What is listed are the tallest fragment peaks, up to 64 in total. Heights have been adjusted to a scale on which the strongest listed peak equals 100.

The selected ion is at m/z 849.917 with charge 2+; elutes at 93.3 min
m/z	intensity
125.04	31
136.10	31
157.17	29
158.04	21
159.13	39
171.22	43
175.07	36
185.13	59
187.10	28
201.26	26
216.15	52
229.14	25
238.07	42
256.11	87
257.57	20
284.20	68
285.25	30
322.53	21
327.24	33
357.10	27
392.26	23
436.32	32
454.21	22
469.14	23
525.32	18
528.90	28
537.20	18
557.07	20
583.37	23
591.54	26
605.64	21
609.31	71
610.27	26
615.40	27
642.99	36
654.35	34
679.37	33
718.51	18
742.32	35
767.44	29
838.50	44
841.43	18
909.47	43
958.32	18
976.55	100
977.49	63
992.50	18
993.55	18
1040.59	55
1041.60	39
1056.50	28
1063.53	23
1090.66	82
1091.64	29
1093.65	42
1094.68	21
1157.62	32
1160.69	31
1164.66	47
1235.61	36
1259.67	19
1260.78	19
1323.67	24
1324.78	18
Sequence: TNPSAATM[Oxidation]AALANFFR
Certainty: 0.99
Alternative assignments: none
Mods: oxidation on M8
Chemical formula: C74H115N21O23S
Monoisotopic mass: 1697.8195 Da
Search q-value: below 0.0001
Measured neutral mass: 1697.819 Da
Ions assigned: y(1)+ = 175.07; y(3)+ = 469.14; y(4)+ = 583.37; y(5)+ = 654.35; y(6)+ = 767.44; y(7)+ = 838.50; y(8)+ = 909.47; y(9)+ = 1056.50; y(9)++ = 528.90; y(10)+ = 1157.62; y(14)++ = 742.32; b(2)+ = 216.15; y(1)-H2O+ = 157.17; b(5)-NH3+ = 454.21; b(6)-NH3+ = 525.32

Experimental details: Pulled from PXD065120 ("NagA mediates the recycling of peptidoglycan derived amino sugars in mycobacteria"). The sample under study is from Mycolicibacterium smegmatis. Sample details: material: whole cells; medium: Middlebrook 7H9; time: mid-exponential phase (OD600 0.8); genotype: wild type. Proteolysis: trypsin. Source instrument: Orbitrap Fusion. Fragment masses are of low resolution, good to about 0.5 m/z.